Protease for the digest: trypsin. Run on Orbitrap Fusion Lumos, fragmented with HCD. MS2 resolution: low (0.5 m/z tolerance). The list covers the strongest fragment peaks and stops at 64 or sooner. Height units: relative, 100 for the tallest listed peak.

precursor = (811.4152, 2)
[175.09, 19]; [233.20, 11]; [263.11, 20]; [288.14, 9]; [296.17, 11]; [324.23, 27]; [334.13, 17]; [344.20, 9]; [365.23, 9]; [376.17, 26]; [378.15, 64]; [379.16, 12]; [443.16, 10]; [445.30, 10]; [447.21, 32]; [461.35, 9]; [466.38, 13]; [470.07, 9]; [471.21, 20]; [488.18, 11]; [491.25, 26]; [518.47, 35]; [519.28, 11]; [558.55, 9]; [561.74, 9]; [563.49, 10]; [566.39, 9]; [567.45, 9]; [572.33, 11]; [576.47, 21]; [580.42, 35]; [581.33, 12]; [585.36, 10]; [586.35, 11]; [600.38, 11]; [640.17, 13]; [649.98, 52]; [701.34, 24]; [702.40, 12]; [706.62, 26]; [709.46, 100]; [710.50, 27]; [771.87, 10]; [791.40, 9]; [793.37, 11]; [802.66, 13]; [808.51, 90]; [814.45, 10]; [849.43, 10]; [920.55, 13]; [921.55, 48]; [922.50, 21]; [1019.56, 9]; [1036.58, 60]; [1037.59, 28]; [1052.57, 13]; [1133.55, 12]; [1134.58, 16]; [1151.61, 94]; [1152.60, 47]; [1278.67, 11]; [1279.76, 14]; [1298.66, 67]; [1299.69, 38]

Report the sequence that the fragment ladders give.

The precursor has m/z 811.4152 and charge 2+, which gives a neutral mass of 1620.816 Da.

Starting from water plus a proton (19.018), the y series reads from the C-terminus:
y1 175.09: +156.07 = R
y3 466.38: +291.29 = a gap (could be K/Q + Y, in either order)
y4 580.42: +114.04 = N
y5 709.46: +129.04 = E
y6 808.51: +99.05 = V
y7 921.55: +113.04 = L/I
y8 1036.58: +115.03 = D
y9 1151.61: +115.03 = D
y10 1298.66: +147.05 = F
The whole peptide (MH+) lies 323.16 above the last y ion, matching a gap (could be H + W, in either order)

The b series is read from the N-terminus and starts from a proton (1.007):
b 324.23: +323.22 = a gap (could be H + W, in either order)
b 471.21: +146.98 = F
b 586.35: +115.14 = D
b 701.34: +114.99 = D
b 814.45: +113.11 = L/I

What the steps support is [323.22 Da]FDDLVEN[291.29 Da]R; they leave the rest open. L is written for L/I.

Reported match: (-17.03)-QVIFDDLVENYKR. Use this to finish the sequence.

(-17.03)-QVI weighs 323.185, for the gap of 323.22.
YK weighs 291.158, for the gap of 291.29.
The whole peptide comes to 1620.815 Da, against 1620.816 measured.

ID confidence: high, 99%
Annotated peaks:
  175.09 y1
  296.17 a3
  324.23 b3
  461.35 y7(2+)
  466.38 y3
  471.21 b4
  576.47 y9(2+)
  580.42 y4
  581.33 y4 M+1
  586.35 b5
  649.98 y10(2+)
  701.34 b6
  702.40 b6 M+1
  706.62 y11(2+)
  709.46 y5
  710.50 y5 M+1
  791.40 y6-17
  802.66 prec-18(2+)
  808.51 y6
  814.45 b7
  921.55 y7
  922.50 y7 M+1
  1019.56 y8-17
  1036.58 y8
  1037.59 y8 M+1
  1133.55 y9-18
  1134.58 y9-17
  1151.61 y9
  1152.60 y9 M+1
  1298.66 y10
  1299.69 y10 M+1